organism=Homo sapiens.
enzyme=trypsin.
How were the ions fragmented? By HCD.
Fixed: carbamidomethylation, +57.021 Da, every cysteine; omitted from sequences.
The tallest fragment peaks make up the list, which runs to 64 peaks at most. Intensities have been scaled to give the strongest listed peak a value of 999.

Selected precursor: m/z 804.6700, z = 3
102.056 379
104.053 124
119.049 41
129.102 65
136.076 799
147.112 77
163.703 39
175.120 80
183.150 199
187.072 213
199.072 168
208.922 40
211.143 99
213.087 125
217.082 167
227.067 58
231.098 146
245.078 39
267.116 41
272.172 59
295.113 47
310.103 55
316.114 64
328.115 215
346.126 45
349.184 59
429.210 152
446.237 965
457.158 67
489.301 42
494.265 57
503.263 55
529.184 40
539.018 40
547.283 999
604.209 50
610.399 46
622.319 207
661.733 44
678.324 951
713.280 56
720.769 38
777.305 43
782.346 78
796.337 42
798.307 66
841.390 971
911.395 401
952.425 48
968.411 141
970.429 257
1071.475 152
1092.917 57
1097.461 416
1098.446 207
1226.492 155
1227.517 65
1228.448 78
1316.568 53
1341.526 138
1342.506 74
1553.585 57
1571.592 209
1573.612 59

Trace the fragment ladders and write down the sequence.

The neutral mass is 2410.988 Da for the 3+ precursor at m/z 804.6700.

The y-ion series, read from the C-terminus, with a start of 19.018 (water plus a proton):
y1 175.120: +156.102 = R
y3 349.184: +174.064 = tentatively S + S
y4 446.237: +97.053 = P
y5 547.283: +101.046 = T
y6 678.324: +131.041 = M
y7 841.390: +163.066 = Y
y8 970.429: +129.039 = E
y9 1071.475: +101.046 = T
Intact peptide (MH+) less the final y ion: 1340.52 = a gap that this step does not resolve

b ions read from the N-terminal end; the starting point is a proton (1.007):
b2 211.143: +210.136 = possibly L/I + P
b ion 494.265: +283.122 = possibly P + W
b ion 622.319: +128.054 = Q
b ion 782.346: +160.027 = C(+57.02)
b ion 911.395: +129.049 = E
b ion 968.411: +57.016 = G
b ion 1097.461: +129.050 = E
b ion 1226.492: +129.031 = E
b ion 1341.526: +115.034 = D

Reading, N- to C-terminus: <gap 210.136><gap 283.122>QCEGEEDTEYMTP<gap 174.064>R (unresolved stretches are given as masses).

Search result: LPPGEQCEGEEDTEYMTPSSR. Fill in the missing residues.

- LP: calculated 210.137, observed 210.136
- PGE: calculated 283.117, observed 283.122
- SS: calculated 174.064, observed 174.064
Peptide mass: 2410.989 Da (calculated).

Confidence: 98%
Matched peaks: 175.120 [y(1) +R]; 349.184 [y(3) +SS]; 446.237 [y(4) +P]; 547.283 [y(5) +T]; 678.324 [y(6) +M]; 841.390 [y(7) +Y]; 970.429 [y(8) +E]; 1071.475 [y(9) +T]; 211.143 [b(2) +LP]; 494.265 [b(5) +PGE]; 622.319 [b(6) +Q]; 782.346 [b(7) +C]; 911.395 [b(8) +E]; 968.411 [b(9) +G]; 1097.461 [b(10) +E]; 1226.492 [b(11) +E]; 1341.526 [b(12) +D]; 1571.592 [b(14) +TE]; 429.210 [y(4)-17]; 952.425 [y(8)-18]; 1092.917 [y(19)-17^2]; 1553.585 [b(14)-18]; 183.150 [a(2)]; 187.072 [internal GE]; 199.072 [internal DT-18]; 213.087 [internal TE-18]; 217.082 [internal DT]; 227.067 [internal ED-18]; 231.098 [internal TE]; 245.078 [internal ED]; 267.116 [internal YM-28]; 295.113 [internal YM]; 316.114 [internal EGE]; 328.115 [internal EDT-18]; 346.126 [internal EDT]; 102.056 [E immonium]; 104.053 [M immonium]; 136.076 [Y immonium]